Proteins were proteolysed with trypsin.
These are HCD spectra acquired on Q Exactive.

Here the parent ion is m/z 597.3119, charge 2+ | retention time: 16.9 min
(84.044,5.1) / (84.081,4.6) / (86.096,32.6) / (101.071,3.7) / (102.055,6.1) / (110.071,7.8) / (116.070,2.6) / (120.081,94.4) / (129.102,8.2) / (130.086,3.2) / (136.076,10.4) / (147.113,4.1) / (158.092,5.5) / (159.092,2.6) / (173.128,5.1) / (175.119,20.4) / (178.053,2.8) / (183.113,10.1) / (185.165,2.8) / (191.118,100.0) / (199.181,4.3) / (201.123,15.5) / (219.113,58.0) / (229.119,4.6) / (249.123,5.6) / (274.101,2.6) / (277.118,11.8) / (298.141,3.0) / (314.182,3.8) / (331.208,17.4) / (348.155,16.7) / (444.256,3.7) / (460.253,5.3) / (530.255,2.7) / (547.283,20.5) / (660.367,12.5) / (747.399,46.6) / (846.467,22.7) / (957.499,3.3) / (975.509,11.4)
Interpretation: AFEVSLSEGVR, 99%
Mods: none; Elemental formula: C52H84N14O18; Theoretical neutral mass: 1192.6088 Da; Share of listed intensity explained: 89%; Backbone bonds with an ion: 8 of 10; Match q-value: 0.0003; Observed mass: 1192.609 Da; Stretches of unproven order: A1-F2, G9-V10
Fragment ions:
(84.044,5.1) "imm. E-18" / (84.081,4.6) "unknown" / (86.096,32.6) "imm. L/I" / (101.071,3.7) "unknown" / (102.055,6.1) "imm. E" / (110.071,7.8) "unknown" / (116.070,2.6) "unknown" / (120.081,94.4) "imm. F" / (129.102,8.2) "unknown" / (130.086,3.2) "unknown" / (136.076,10.4) "unknown" / (147.113,4.1) "unknown" / (158.092,5.5) "y1-17" / (159.092,2.6) "unknown" / (173.128,5.1) "int SL-28" / (175.119,20.4) "y1" / (178.053,2.8) "unknown" / (183.113,10.1) "int SL-18" / (185.165,2.8) "unknown" / (191.118,100.0) "a2" / (199.181,4.3) "unknown" / (201.123,15.5) "int SL" / (219.113,58.0) "b2" / (229.119,4.6) "int EV" / (249.123,5.6) "int FE-28" / (274.101,2.6) "int SEG" / (277.118,11.8) "int FE" / (298.141,3.0) "unknown" / (314.182,3.8) "y3-17" / (331.208,17.4) "y3" / (348.155,16.7) "b3" / (444.256,3.7) "unknown" / (460.253,5.3) "y4" / (530.255,2.7) "y5-17" / (547.283,20.5) "y5" / (660.367,12.5) "y6" / (747.399,46.6) "y7" / (846.467,22.7) "y8" / (957.499,3.3) "y9-18" / (975.509,11.4) "y9"